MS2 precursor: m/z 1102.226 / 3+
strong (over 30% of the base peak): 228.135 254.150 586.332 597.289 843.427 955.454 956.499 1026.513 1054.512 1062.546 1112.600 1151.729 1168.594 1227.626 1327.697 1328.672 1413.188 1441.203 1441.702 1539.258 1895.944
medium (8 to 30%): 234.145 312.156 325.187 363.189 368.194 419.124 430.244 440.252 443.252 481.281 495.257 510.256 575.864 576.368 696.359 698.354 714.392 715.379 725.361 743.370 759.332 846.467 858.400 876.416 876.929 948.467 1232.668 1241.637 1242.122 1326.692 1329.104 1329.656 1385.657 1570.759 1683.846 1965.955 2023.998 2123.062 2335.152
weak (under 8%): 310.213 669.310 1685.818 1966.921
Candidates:
1) NIPVGPGSTFPDVKPDLEDVDGVLFVSFESK: near certain, 99%
PTMs: none; Chemical formula: C151H230N34O49; Calculated monoisotopic mass: 3303.6551 Da; Source protein: MAX gene-associated protein (Mga, A2AWL7); Location: 638-668; Taxon: Mus musculus
Matched peaks:
y13: 1441.702
y10: 1112.600
y29+++: 1026.513
y8: 956.499
y5: 597.289
y29++: 1539.258
y11: 1227.626
y17: 1895.944
y27++: 1441.203
y7: 843.427
b2: 228.135
internal PVG: 254.150
y12 M+1: 1327.697
y6: 696.359
y12: 1326.692
y2: 234.145
y22++: 1241.637
y17++: 948.467
b3: 325.187
y4: 510.256
y14: 1570.759
y15: 1683.846
y19: 2123.062
y3: 363.189
internal PDVK: 440.252
y21: 2335.152
internal PDV: 312.156
b5: 481.281
internal PVGPGS: 495.257
y18: 2023.998
internal IPV: 310.213
internal PDLEDV: 669.310

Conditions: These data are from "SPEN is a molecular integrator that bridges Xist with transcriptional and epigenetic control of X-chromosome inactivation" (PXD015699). Sample origin: Mus musculus. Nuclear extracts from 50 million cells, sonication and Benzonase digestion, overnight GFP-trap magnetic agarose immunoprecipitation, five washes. Sample details: material: nuclear extract; extract: GFP-trap immunoprecipitate. Proteins were proteolysed with trypsin. Instrument: Q Exactive HF-X, HCD.